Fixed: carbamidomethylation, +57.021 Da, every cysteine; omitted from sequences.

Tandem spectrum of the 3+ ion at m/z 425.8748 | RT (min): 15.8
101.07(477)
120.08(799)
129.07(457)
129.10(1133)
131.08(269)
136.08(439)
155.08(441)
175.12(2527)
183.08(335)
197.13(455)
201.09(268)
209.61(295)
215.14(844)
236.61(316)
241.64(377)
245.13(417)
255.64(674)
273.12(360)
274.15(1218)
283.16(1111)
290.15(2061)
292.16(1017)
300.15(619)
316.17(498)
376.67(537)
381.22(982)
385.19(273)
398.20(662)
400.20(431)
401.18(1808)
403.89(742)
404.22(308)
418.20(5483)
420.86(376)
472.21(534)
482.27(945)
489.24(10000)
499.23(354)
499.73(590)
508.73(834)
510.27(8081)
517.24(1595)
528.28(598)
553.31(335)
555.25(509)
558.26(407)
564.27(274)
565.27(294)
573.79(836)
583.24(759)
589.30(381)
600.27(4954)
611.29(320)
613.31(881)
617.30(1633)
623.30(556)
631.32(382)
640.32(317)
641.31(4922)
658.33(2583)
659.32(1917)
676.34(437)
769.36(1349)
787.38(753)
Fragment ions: 175.12: y1 +R | 290.15: y2 +D | 418.20: y3 +Q | 209.61: y3^2 | 489.24: y4 +A | 245.13: y4^2 | 617.30: y5 +Q | 517.24: y8^2 +REM | 573.79: y9^2 +L | 528.28: b4 | 659.32: b5 +M | 787.38: b6 +Q | 273.12: y2-NH3 | 400.20: y3-H2O | 401.18: y3-NH3 | 201.09: y3-NH3^2 | 472.21: y4-NH3 | 236.61: y4-NH3^2 | 600.27: y5-NH3 | 300.15: y5-H2O^2 | 508.73: y8-NH3^2 | 565.27: y9-NH3^2 | 381.22: b3-H2O | 510.27: b4-H2O | 255.64: b4-H2O^2 | 641.31: b5-H2O | 769.36: b6-H2O | 385.19: b6-H2O^2 | 215.14: a2 | 631.32: a5 | 101.07: imm(Q)
Candidate sequences:
* ELREMQAQDR (near certain, 99%)
Calculated mass: 1274.6037 Da | Share of listed intensity explained: 73% | Precursor neutral mass: 1274.603 Da | Order taken from the database: R3-E4

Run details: Recorded for this sample: run type: standard. Fragmentation mode: HCD. The sample consists of synthetic peptides.